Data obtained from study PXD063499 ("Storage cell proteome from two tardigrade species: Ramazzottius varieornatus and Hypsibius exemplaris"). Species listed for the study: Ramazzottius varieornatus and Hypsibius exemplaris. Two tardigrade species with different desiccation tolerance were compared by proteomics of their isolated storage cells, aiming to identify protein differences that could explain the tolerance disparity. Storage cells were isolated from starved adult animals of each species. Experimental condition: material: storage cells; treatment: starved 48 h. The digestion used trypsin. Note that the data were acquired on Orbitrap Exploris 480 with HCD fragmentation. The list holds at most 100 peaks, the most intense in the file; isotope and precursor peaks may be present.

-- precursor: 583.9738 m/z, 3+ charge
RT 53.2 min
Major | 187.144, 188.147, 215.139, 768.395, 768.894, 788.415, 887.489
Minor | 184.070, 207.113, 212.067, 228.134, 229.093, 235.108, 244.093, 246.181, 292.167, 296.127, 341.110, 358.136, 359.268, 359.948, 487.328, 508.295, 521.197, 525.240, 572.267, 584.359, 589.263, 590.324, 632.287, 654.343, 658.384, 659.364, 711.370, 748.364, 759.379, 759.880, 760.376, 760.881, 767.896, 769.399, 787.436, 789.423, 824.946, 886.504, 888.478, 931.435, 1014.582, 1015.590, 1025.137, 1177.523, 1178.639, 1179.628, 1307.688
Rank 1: TINNEYKVEGN[+0.9840]QLVK
P(correct): 90%
Also possible: none
Chemical formula: C76H124N20O27
Calculated monoisotopic mass: 1748.8945 Da
Intensity explained: 81%
Organism: Ramazzottius varieornatus
Observed mass: 1748.900 Da
Order not shown by the fragments: G10-N11, V14-K15
Fragment ions:
187.144 a2
768.395 y13^2
768.894 y13^2 13C
188.147 a2 13C
887.489 y8
788.415 y7
215.139 b2
769.399 y13^2 13C2
229.093 int(NN)
358.136 int(NNE)
1015.590 y9
759.880 y13-17^2
1178.639 y10
246.181 y2
244.093 int(NE)
292.167 int(YK)
789.423 y7 13C
711.370 y12^2
487.328 y4
824.946 y14^2
760.881 y13-17^2 13C2
759.379 y13-18^2
654.343 y11^2
359.268 y3
228.134 int(IN)
760.376 y13-17^2 13C
659.364 y6
1307.688 y11
508.295 y9^2
521.197 int(NNEY)
572.267 b5
632.287 b11^2